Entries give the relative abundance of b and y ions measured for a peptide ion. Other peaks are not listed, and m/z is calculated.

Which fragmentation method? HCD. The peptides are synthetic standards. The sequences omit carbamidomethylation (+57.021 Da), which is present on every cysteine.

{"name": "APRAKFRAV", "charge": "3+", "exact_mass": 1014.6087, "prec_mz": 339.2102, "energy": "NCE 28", "msms": {"325.198": [1.0, "b3"], "345.224": [3.0, "y3"], "414.254": [2.0, "b7^2+"], "424.267": [8.0, "y7^2+"], "472.793": [100.0, "y8^2+"], "492.293": [15.0, "y4"], "524.330": [1.0, "b5"], "620.388": [2.0, "y5"], "691.425": [4.0, "y6"]}}

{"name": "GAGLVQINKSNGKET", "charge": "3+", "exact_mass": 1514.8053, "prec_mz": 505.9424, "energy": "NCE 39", "msms": {"120.066": [26.9, "y1"], "129.066": [100.0, "b2"], "186.087": [72.0, "b3"], "249.108": [6.5, "y2"], "299.171": [25.8, "b4"], "377.203": [10.8, "y3"], "382.201": [6.5, "y7^2+"], "398.240": [14.0, "b5"], "434.225": [11.8, "y4"], "439.222": [7.5, "y8^2+"], "495.764": [9.7, "y9^2+"], "526.298": [2.1, "b6"], "548.267": [10.8, "y5"], "559.794": [6.5, "y10^2+"], "609.328": [7.5, "y11^2+"], "635.299": [21.5, "y6"], "694.381": [3.2, "y13^2+"], "763.394": [16.1, "y7"], "877.437": [25.8, "y8"], "990.521": [22.6, "y9"], "1118.580": [5.4, "y10"], "1217.648": [1.1, "y11"]}}

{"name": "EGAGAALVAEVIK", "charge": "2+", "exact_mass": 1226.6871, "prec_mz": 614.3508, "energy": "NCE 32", "msms": {"147.113": [10.0, "y1"], "187.071": [22.0, "b2"], "258.108": [10.0, "b3"], "260.197": [16.0, "y2"], "315.130": [5.0, "b4"], "359.265": [13.0, "y3"], "386.167": [8.0, "b5"], "457.204": [6.0, "b6"], "488.308": [11.0, "y4"], "559.345": [51.0, "y5"], "570.288": [4.0, "b7"], "658.413": [76.0, "y6"], "771.497": [84.0, "y7"], "842.535": [100.0, "y8"], "913.572": [21.0, "y9"], "970.593": [43.0, "y10"], "1041.630": [8.0, "y11"], "1098.652": [4.0, "y12"]}}

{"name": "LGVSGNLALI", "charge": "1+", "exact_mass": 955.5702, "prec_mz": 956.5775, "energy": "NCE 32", "msms": {"171.113": [9.5, "b2"], "245.186": [14.3, "y2"], "270.181": [19.0, "b3"], "316.223": [2.4, "y3"], "357.213": [19.0, "b4"], "414.235": [14.3, "b5"], "528.278": [100.0, "b6"], "641.362": [92.9, "b7"], "712.399": [95.2, "b8"], "825.483": [28.6, "b9"]}}

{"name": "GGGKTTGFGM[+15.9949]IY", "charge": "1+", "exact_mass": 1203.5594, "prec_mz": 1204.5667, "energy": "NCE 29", "msms": {"295.165": [10.0, "y2"], "300.167": [29.0, "b4"], "401.214": [34.0, "b5"], "442.201": [6.0, "y3"], "499.222": [5.0, "y4"], "502.262": [64.0, "b6"], "559.283": [56.0, "b7"], "646.291": [7.0, "y5"], "703.312": [16.0, "y6"], "706.352": [100.0, "b8"], "763.373": [40.0, "b9"], "804.360": [27.0, "y7"], "910.409": [45.0, "b10"], "1023.493": [62.0, "b11"], "1033.502": [7.0, "y9"], "1090.524": [11.0, "y10"], "1147.545": [3.0, "y11"]}}

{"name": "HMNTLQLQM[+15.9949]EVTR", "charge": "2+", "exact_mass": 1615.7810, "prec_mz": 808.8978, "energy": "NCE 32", "msms": {"175.119": [13.0, "y1"], "269.107": [100.0, "b2"], "276.167": [5.0, "y2"], "375.235": [7.0, "y3"], "383.150": [15.0, "b3"], "484.197": [10.0, "b4"], "504.278": [5.0, "y4"], "597.281": [12.0, "b5"], "651.313": [5.0, "y5"], "725.340": [15.0, "b6"], "779.372": [17.0, "y6"], "838.424": [7.0, "b7"], "892.456": [22.0, "y7"], "966.483": [9.0, "b8"], "1020.514": [24.0, "y8"], "1133.598": [14.0, "y9"], "1234.646": [18.0, "y10"], "1348.689": [51.0, "y11"], "1479.729": [19.0, "y12"]}}